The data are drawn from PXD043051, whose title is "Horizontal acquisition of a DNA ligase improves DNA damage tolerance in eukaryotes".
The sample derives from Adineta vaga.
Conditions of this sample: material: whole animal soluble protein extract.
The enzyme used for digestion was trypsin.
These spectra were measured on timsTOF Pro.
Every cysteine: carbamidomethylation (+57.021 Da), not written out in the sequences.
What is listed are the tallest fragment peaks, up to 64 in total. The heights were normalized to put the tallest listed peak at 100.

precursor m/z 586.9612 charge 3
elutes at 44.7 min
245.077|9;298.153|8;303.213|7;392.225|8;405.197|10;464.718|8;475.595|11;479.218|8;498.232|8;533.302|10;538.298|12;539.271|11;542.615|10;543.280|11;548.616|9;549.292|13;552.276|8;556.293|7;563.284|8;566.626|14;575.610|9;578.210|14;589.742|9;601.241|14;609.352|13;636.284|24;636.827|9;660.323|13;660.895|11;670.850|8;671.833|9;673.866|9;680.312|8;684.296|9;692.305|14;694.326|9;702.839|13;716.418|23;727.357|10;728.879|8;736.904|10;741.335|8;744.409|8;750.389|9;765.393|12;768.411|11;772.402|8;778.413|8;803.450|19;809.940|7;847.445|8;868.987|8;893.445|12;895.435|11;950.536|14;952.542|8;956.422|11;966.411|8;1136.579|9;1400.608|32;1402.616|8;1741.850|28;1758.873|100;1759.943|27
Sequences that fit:
1. DNKQHGEFSIDEVIK (prob. 99%)
Molecular formula: C76H119N21O27
Calculated monoisotopic mass: 1757.8584 Da
Share of listed intensity explained: 32%
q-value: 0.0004
Ion assignments:
  548.616 y14+++
  636.284 b11++
  680.312 b6+
  716.418 y6+
  741.335 b13-H2O++
  765.393 y13++
  803.450 y7+
  956.422 b8+
  1136.579 y10+
  1400.608 b12+
  1758.873 precursor+